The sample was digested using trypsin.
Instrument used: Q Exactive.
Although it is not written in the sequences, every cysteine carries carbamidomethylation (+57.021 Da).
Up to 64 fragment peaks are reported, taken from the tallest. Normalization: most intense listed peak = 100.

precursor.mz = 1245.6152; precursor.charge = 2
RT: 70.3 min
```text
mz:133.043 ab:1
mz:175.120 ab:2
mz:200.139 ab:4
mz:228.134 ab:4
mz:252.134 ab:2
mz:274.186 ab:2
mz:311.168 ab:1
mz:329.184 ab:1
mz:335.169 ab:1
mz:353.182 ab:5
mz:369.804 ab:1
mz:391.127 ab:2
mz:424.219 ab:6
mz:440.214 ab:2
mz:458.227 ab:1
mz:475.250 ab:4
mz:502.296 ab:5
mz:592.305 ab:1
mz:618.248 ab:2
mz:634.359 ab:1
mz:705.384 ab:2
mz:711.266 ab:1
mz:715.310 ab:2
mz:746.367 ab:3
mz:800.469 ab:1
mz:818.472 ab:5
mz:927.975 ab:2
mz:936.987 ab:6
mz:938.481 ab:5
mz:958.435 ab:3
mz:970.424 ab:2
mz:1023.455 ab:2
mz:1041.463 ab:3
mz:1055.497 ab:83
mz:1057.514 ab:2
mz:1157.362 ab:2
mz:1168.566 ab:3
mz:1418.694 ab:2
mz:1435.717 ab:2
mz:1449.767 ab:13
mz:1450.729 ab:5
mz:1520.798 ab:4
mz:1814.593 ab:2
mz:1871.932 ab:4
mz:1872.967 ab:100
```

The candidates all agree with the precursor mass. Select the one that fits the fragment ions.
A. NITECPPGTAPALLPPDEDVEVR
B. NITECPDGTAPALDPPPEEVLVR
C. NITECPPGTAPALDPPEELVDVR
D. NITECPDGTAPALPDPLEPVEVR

(A)

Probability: 99%
Labelled peaks: 175.12 y1+, 274.19 y2+, 502.30 y4+, 746.37 y6+, 958.44 y8+, 1055.50 y9+, 1168.57 y10+, 1449.77 y13+, 1520.80 y14+, 1872.97 y18+, 936.99 y18++, 228.13 b2+, 329.18 b3+, 458.23 b4+, 618.25 b5+, 715.31 b6+, 970.42 b9+, 1041.46 b10+, 1435.72 b14+, 927.98 y18-H2O++, 311.17 b3-H2O+, 440.21 b4-H2O+, 1023.46 b10-H2O+, 1418.69 b14-NH3+, 200.14 a2+, 252.13 int(PPG), 353.18 int(PPGT), 391.13 int(TEC), 424.22 int(PPGTA), 133.04 imm C(cam)